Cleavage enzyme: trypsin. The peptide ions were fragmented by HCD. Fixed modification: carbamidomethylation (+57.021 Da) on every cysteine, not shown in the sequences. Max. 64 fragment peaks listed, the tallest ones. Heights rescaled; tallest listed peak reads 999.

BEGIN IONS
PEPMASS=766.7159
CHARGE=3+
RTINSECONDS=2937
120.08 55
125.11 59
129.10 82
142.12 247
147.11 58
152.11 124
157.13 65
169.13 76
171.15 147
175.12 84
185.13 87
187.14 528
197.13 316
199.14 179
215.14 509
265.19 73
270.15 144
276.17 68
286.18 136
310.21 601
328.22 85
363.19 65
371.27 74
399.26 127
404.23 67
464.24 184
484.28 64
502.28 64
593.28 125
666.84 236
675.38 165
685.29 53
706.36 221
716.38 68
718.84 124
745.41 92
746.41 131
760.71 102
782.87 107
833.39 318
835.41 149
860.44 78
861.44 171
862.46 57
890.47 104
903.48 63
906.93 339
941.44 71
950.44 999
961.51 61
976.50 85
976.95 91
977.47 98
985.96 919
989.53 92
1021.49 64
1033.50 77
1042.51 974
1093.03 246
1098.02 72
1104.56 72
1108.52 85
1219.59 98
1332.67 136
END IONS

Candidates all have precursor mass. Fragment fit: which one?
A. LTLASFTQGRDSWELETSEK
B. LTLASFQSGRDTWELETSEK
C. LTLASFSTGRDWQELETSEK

Option A: LTLASFTQGRDSWELETSEK.

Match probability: 99%
Annotated peaks: 120.08: imm(F), 129.10: y1-H2O, 147.11: y1, 157.13: internal-LA-CO, 185.13: internal-LA, 187.14: a2, 197.13: b2-H2O, 215.14: b2, 286.18: internal-TLA, 310.21: b3-H2O, 328.22: b3, 363.19: y3, 371.27: a4, 399.26: b4, 464.24: y4, 593.28: y5, 706.36: y6, 718.84: y12 2+, 760.71: p-H2O 3+, 782.87: y13 2+, 833.39: y14 2+, 835.41: y7, 906.93: y15 2+, 941.44: y16-H2O 2+, 950.44: y16 2+, 976.95: y17-H2O 2+, 985.96: y17 2+, 1021.49: y8, 1033.50: y18-H2O 2+, 1042.51: y18 2+, 1093.03: y19 2+, 1108.52: y9